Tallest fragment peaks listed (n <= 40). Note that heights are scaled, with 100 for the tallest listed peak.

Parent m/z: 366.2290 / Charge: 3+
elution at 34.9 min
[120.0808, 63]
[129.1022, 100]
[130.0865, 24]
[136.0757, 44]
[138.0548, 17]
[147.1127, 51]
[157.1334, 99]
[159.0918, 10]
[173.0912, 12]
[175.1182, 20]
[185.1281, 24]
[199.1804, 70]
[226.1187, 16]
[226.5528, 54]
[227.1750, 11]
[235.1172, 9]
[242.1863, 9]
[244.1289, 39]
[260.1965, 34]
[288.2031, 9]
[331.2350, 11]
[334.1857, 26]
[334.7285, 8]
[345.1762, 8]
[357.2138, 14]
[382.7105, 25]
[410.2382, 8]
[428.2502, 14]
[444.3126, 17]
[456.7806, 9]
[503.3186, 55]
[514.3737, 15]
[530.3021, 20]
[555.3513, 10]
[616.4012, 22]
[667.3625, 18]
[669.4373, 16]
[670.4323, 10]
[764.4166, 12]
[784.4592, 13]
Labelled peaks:
147.1127,y1
260.1965,y2
444.3126,y4
669.4373,y6
784.4592,y7
456.7806,y8^2
185.1281,b2
428.2502,b4
129.1022,y1-H2O
130.0865,y1-NH3
242.1863,y2-H2O
555.3513,y5-NH3
410.2382,b4-H2O
157.1334,a2
357.2138,internal-IKD
Peptide: AIKDPQALIK (99%)
Modified residues: none
Molecular formula: C50H89N13O14
Monoisotopic mass: 1095.6652 Da
Error: -0.0 ppm
Share of listed intensity explained: 42%
Backbone bonds with an ion: 6 of 9
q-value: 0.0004
Source protein: PTS fructose transporter subunit IIBC (CBS1_05285, A0ABX5QRU9)
Protein positions: 85-94
Observed mass: 1095.665 Da
Cleavage: one end was not made by the enzyme

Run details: Biological source: Fervidobacterium changbaicum. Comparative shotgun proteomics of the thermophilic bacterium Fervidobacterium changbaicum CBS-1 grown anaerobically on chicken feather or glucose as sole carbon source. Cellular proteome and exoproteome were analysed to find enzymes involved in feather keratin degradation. The sample: strain: CBS-1; genome: CP026721. Peptides were generated by digestion with trypsin. Instrument of acquisition: Orbitrap Exploris 480.